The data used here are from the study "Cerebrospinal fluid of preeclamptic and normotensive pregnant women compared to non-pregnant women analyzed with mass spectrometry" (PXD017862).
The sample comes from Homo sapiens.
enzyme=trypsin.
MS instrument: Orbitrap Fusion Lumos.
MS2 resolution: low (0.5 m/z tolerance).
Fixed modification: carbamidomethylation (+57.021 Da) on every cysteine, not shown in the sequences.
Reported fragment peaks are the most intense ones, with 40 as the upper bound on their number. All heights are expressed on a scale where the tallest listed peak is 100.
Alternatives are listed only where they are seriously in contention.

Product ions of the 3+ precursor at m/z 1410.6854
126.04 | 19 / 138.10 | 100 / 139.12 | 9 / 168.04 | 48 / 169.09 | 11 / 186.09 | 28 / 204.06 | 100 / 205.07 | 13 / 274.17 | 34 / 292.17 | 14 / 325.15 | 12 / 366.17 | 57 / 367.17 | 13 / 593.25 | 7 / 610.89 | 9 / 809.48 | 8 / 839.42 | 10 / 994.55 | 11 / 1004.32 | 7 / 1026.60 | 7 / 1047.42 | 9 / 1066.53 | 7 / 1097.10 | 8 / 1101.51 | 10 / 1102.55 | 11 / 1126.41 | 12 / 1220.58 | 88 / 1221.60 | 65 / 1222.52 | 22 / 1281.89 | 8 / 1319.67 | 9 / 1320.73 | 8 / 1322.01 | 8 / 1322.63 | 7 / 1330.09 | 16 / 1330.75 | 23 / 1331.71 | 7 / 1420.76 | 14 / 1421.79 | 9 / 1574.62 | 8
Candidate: GESGYVASEGFPNLYPPNKECIWTITVPEGQTVSLSFR
Estimated confidence: highly likely, 90%
Modifications: only the fixed ones
Monoisotopic mass: 4229.0416 Da
Error: -1.7 ppm
Explained intensity: 37%
From protein: Procollagen C-endopeptidase enhancer 1 (PCOLCE, Q15113)
Position in protein: 43-80
Protein's organism: Homo sapiens
Observed mass: 4229.034 Da
Residues the ladder does not order: G1-S3, G4-V6, A7-Y15, P17-K19, C21-I25, P28-E29, G30-Q31, T32-R38
Ions assigned: [(274.17, "b3"), (593.25, "b6"), (610.89, "y11²⁺"), (809.48, "y7"), (994.55, "y9"), (1004.32, "b19²⁺"), (1047.42, "y18²⁺"), (1066.53, "b11-H2O"), (1220.58, "y11"), (1221.60, "y11 13C"), (1281.89, "y22²⁺"), (1319.67, "y12"), (1320.73, "y12 13C"), (1322.01, "y23-NH3²⁺"), (1330.09, "y23²⁺"), (1420.76, "y13"), (1421.79, "y13 13C")]